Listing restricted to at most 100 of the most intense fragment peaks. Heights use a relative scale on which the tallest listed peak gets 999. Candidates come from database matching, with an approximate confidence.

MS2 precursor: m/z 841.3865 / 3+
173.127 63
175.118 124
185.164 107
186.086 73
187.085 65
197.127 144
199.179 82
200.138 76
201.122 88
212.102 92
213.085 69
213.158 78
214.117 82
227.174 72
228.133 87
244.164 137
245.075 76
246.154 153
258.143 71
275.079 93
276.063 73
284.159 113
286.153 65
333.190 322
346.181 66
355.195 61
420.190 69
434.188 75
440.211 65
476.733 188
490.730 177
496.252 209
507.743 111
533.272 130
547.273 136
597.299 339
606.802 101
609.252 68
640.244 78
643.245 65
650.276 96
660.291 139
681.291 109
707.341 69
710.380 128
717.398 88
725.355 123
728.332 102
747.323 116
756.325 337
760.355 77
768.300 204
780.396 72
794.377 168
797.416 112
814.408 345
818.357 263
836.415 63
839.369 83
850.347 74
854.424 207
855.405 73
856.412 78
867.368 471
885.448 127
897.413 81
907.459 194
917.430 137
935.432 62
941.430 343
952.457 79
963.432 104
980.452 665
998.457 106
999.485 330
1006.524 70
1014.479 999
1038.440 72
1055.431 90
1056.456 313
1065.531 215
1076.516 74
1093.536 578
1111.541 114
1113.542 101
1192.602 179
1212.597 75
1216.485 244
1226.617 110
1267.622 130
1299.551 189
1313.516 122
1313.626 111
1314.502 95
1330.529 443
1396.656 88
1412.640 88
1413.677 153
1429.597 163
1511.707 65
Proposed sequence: WGSDGHGAVLLVNC(cam)DSEQTYWK - firm
Elemental formula: C111H160N30O36S; Precursor mass error: +1.8 ppm; Cleavages seen: 13 of 21; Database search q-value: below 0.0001; Source protein: protein-arginine deiminase (PADI1, A0A671YIK1); Position in protein: 158-179; Precursor neutral mass: 2521.138 Da; Order not fixed by the main ion series: W1-H6, G7-A8, S16-E17, W21-K22
Peak identities: 980.452 b10, 1093.536 b11, 867.368 b9, 1330.529 y10, 941.430 y7, 597.299 y4, 333.190 y2, 1056.456 y8, 1216.485 y9, 496.252 y3, 768.300 b8, 1192.602 b12, 490.730 b10^2, 1429.597 y11, 547.273 b11^2, 725.355 y5, 228.133 GAV internal, 839.369 a9, 952.457 a10, 640.244 b6, 434.188 b9^2, 1038.440 y8-H2O, 707.341 y5-H2O

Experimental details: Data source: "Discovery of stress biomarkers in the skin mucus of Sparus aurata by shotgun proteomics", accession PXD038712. The sample was obtained from Sparus aurata. Experimental condition: material: skin mucus; treatment: hypoxia. For digestion, trypsin was used. The spectra were recorded on Q Exactive.